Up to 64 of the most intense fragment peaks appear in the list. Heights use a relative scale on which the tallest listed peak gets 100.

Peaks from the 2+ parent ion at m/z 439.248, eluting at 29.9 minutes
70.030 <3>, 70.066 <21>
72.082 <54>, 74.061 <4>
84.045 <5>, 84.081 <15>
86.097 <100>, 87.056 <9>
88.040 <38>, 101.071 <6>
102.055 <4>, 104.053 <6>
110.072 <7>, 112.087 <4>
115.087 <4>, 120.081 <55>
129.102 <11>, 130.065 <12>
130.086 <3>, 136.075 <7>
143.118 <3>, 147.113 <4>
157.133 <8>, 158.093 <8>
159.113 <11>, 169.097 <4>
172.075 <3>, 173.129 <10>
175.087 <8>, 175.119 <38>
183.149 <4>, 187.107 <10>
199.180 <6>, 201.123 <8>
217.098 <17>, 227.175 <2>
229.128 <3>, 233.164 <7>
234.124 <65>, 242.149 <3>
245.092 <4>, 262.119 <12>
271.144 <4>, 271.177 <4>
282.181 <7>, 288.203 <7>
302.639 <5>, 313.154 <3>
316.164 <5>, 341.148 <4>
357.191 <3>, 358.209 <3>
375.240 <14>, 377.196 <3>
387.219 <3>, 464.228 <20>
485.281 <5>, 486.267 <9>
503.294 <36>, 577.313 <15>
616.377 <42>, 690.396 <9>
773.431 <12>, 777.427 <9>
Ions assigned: {"175.12": "y1", "288.20": "y2", "503.29": "y4", "616.38": "y5", "262.12": "b2", "158.09": "y1-17", "271.18": "y2-17", "358.21": "y3-17", "485.28": "y4-18", "486.27": "y4-17", "245.09": "b2-17", "357.19": "b3-18", "87.06": "a1", "234.12": "a2", "173.13": "internal SL-28", "201.12": "internal SL", "242.15": "internal LQ", "84.05": "imm Q-17", "86.10": "imm L/I", "101.07": "imm Q", "112.09": "imm R-17", "120.08": "imm F"}
Putative IDs: {"NFLQSLR": "confident, 99%"}
Molecular formula: C39H64N12O11 | Matched intensity: 52% | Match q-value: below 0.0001 | Protein's organism: Echinococcus multilocularis | Neutral mass: 876.481 Da | Order not shown by the fragments: N1-F2, Q4-S5

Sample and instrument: Material from Echinococcus multilocularis was analysed. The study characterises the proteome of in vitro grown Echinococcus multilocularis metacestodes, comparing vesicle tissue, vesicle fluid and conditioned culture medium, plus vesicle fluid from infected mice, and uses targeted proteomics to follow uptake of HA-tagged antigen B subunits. The sample: material: metacestode vesicle tissue; method: nanoLC C18, Q Exactive, data-dependent label-free. Protein cleavage by trypsin. For these spectra the fragmentation method was HCD.